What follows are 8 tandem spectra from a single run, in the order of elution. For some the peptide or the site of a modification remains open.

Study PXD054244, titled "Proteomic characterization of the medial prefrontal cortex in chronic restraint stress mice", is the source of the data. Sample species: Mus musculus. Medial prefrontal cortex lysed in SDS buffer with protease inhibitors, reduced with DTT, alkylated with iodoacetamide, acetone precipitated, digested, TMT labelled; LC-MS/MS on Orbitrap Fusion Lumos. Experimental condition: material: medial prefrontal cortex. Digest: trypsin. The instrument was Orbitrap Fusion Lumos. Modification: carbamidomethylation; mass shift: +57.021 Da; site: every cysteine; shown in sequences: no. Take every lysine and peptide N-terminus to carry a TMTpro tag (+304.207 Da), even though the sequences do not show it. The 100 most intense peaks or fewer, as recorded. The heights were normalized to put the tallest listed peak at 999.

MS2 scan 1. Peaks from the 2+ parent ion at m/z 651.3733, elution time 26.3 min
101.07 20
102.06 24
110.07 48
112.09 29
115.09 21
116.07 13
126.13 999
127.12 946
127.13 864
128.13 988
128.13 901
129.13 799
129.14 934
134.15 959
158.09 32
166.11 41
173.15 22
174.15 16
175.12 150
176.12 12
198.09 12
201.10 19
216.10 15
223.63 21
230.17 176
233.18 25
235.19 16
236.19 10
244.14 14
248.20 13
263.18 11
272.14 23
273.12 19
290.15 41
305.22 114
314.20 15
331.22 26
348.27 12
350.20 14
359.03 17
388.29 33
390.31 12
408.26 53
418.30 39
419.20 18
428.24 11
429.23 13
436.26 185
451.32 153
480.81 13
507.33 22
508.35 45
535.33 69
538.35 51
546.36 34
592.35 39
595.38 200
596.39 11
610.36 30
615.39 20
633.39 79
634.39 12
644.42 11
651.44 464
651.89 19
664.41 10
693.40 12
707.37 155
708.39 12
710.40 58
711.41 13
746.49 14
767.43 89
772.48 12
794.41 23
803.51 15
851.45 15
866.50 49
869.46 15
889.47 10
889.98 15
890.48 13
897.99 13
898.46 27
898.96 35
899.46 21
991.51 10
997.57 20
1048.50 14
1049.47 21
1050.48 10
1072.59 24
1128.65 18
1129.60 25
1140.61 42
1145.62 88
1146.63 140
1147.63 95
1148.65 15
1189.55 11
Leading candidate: no peptide assigned

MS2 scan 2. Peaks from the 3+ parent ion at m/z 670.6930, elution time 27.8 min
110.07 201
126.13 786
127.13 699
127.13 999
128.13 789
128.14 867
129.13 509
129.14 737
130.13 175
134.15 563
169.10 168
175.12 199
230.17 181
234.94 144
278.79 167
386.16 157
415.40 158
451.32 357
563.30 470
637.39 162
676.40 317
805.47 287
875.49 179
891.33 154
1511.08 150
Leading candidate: unidentified

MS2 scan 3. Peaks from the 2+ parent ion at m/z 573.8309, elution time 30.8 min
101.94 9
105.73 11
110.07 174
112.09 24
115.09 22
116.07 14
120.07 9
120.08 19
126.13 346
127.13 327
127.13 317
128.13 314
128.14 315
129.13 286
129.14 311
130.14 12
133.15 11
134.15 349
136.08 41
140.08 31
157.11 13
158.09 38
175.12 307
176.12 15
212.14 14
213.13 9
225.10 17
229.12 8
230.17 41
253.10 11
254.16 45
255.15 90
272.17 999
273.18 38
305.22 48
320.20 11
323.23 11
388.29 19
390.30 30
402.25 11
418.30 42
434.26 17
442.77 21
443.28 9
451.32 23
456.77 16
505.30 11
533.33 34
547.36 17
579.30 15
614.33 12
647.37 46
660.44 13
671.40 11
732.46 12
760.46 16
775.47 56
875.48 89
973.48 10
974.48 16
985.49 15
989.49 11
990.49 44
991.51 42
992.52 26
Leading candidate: IDNLDPR
How sure: 0.85
Mods: only the fixed ones
Calculated mass: 1145.6365 Da
Precursor mass error: +9.3 ppm
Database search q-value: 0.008
Species: Mus musculus
Order taken from the database: none
Identified fragments:
| m/z | ion |
|---|---|
| 272.17 | y2 |
| 134.15 | reporter |
| 126.13 | reporter |
| 127.13 | reporter |
| 127.13 | reporter |
| 128.14 | reporter |
| 128.13 | reporter |
| 129.14 | reporter |
| 175.12 | y1 |
| 129.13 | reporter |
| 255.15 | y2-NH3 |
| 875.48 | b5 |
| 305.22 | tag ion |
| 647.37 | b3 |
| 254.16 | y2-H2O |
| 418.30 | b1 |
| 158.09 | y1-NH3 |
| 273.18 | y2 13C |
| 533.33 | b2 |
| 390.30 | a1 |
| 112.09 | imm. R-NH3 |
| 760.46 | b4 |
| 176.12 | y1 13C |
| 157.11 | y1-H2O |
| 130.14 | reporter |
| 732.46 | a4 |
| 614.33 | y5 |
| 133.15 | reporter |
| 229.12 | internal LD |

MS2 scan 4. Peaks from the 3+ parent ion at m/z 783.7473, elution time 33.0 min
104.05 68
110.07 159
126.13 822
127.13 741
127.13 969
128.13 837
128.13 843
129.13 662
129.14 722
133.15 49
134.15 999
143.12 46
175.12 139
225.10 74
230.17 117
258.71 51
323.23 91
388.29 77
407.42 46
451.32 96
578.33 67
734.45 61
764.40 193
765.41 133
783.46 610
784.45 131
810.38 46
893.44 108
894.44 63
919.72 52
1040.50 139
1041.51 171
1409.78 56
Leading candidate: no confident match

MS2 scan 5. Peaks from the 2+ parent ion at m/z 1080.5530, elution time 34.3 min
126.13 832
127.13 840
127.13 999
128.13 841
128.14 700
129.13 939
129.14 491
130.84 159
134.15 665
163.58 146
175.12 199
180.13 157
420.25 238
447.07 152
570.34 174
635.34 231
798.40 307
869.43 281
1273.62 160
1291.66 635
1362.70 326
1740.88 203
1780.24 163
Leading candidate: unknown

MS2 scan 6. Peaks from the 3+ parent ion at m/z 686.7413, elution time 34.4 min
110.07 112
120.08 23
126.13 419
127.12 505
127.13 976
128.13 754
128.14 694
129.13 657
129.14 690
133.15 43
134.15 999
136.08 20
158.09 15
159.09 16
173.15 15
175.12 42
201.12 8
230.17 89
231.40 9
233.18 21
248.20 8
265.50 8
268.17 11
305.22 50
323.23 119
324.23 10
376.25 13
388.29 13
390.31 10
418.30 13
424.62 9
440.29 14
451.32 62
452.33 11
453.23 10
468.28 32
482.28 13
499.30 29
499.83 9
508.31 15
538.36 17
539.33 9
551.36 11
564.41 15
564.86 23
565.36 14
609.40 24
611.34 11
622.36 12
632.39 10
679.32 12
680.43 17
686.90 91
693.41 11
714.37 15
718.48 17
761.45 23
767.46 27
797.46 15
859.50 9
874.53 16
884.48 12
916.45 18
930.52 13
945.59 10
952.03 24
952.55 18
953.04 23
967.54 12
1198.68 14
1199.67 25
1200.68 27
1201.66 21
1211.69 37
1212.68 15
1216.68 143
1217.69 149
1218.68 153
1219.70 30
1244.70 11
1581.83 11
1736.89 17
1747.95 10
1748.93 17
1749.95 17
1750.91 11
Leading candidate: unknown

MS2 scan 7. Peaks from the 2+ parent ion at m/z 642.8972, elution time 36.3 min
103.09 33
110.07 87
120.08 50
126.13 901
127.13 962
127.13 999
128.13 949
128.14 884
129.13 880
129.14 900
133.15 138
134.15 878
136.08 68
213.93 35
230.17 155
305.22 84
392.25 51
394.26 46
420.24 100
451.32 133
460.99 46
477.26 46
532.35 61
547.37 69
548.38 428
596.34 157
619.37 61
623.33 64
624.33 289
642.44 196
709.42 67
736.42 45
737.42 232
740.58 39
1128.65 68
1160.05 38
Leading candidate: unknown

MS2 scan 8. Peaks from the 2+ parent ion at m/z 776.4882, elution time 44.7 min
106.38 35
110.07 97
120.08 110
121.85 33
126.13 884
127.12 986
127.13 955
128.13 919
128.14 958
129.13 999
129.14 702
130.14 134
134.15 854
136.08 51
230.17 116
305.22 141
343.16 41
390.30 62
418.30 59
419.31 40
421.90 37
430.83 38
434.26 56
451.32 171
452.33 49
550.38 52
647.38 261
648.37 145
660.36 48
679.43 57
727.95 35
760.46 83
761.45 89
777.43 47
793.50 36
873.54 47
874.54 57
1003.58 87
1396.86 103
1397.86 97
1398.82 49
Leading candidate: INDIIEVK
How sure: 0.90
Mods: only the fixed ones
Calculated mass: 1550.9529 Da
Precursor mass error: +5.8 ppm
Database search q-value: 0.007
Species: Mus musculus
Order taken from the database: N2-D3
Identified fragments:
| m/z | ion |
|---|---|
| 129.13 | reporter |
| 127.12 | reporter |
| 128.14 | reporter |
| 127.13 | reporter |
| 128.13 | reporter |
| 126.13 | reporter |
| 134.15 | reporter |
| 129.14 | reporter |
| 647.38 | b3 |
| 451.32 | y1 |
| 648.37 | b3 13C |
| 305.22 | tag ion |
| 130.14 | reporter |
| 1003.58 | y6-NH3 |
| 760.46 | b4 |
| 390.30 | a1 |
| 418.30 | b1 |
| 679.43 | y3 |
| 550.38 | y2 |
| 452.33 | y1 13C |
| 873.54 | b5 |
| 343.16 | internal NDI |